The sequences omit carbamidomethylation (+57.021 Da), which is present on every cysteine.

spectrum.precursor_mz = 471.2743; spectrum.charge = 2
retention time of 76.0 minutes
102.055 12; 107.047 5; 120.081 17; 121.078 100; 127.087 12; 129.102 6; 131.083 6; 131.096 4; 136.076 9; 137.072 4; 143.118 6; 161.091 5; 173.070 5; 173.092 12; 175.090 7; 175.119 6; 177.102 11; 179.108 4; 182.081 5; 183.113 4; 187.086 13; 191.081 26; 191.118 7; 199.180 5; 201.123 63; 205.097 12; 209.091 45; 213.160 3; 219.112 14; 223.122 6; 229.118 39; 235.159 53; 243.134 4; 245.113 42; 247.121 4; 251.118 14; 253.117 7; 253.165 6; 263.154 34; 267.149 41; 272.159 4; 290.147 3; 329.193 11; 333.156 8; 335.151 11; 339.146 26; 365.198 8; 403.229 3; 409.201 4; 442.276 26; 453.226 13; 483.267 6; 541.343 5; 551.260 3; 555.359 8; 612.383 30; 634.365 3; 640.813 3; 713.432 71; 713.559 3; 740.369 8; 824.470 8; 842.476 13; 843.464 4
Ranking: {"VETGIIRPG": "secure, 99%"}
PTMs: none
Chemical formula: C41H72N12O13
Mass error: -0.1 ppm
Matched intensity: 31%
Bond coverage: 7 of 8
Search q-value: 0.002
Precursor neutral mass: 940.534 Da
Cleavage: one end was not made by the enzyme
Stretches of unproven order: P8-G9
Fragment ions:
y7	713.432
a2	201.123
b2	229.118
y6	612.383
y4	442.276
y8	842.476
imm. E	102.055
y2	173.092
y3	329.193
y8-18	824.470
y5	555.359
TGI internal	272.159

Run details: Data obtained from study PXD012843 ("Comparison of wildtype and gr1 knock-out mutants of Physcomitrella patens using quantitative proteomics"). Taxonomy: Physcomitrium patens. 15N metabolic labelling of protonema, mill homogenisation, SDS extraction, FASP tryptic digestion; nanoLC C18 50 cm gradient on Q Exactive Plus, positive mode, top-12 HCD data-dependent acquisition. Cleaved with trypsin. Peptides were fragmented with HCD.